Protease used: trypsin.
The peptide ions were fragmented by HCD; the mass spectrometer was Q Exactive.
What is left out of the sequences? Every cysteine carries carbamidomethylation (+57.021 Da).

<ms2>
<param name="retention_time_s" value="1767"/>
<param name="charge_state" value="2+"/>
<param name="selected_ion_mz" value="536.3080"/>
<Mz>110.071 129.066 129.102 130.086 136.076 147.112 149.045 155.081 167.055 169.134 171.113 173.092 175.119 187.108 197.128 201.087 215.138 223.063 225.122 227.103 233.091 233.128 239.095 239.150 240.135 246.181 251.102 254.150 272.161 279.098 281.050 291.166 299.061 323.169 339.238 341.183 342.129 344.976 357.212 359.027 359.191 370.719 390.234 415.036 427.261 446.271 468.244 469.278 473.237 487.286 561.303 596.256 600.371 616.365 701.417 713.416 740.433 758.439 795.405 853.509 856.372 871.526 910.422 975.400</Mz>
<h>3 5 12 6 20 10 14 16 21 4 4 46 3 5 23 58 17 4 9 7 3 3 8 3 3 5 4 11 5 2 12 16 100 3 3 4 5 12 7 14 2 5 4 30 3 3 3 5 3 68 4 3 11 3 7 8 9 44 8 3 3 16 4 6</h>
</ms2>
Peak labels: 147.112 is y1; 291.166 is y3; 390.234 is y4; 487.286 is y5; 600.371 is y6; 701.417 is y7; 758.439 is y8; 871.526 is y9; 201.087 is b2; 129.102 is y1-H2O; 130.086 is y1-NH3; 469.278 is y5-H2O; 740.433 is y8-H2O; 370.719 is y8-H2O^2; 853.509 is y9-H2O; 427.261 is y9-H2O^2; 173.092 is a2; 169.134 is internal-PV-CO; 171.113 is internal-IG; 197.128 is internal-PV; 215.138 is internal-TL; 254.150 is internal-PVG; 272.161 is internal-IGT; 341.183 is internal-PVGS
Top hit: AEIGTLPVGSK
Conf.: 99%
Modified residues: none
Intensity explained: 51%